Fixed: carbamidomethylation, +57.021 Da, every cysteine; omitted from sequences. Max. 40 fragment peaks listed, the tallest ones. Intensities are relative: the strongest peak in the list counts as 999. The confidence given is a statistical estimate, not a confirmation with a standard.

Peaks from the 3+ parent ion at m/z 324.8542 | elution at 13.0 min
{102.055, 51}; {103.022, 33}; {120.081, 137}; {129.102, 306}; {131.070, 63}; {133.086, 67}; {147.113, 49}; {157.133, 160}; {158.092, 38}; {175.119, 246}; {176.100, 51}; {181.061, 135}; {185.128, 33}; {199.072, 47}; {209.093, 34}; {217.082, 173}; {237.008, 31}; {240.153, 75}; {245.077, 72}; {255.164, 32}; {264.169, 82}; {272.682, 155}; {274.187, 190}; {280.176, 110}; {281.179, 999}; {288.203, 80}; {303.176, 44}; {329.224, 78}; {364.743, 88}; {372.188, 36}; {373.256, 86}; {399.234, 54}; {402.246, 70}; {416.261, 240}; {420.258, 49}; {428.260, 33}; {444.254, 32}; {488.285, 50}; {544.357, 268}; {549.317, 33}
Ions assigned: y(4) = 544.357, y(1) = 175.119, y(3) = 416.261, a(2) = 217.082, y(4)^2+ = 272.682, y(6)^2+ = 364.743, y(4)-17^2+ = 264.169, y(2) = 288.203, y(5)^2+ = 329.224, b(2) = 245.077, y(3)-17 = 399.234, immonium E = 102.055, y(7)-18^2+ = 420.258, y(1)-17 = 158.092
Top hit: DEAIKQLR
Conf.: 99%
Modified residues: none | Elemental formula: C41H73N13O14 | Calculated monoisotopic mass: 971.5400 Da | Precursor mass error: +0.8 ppm | Explained intensity: 36% | Protein match: Myosin-9 (MYH9, P35579) | Taxon: Homo sapiens | Observed mass: 971.541 Da | Order not fixed by the main ion series: D1-E2

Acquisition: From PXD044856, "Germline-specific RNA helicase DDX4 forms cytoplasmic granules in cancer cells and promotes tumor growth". Sample species: Homo sapiens. Enzyme: trypsin. Instrument used: LTQ Orbitrap Elite. Fragmentation used: HCD.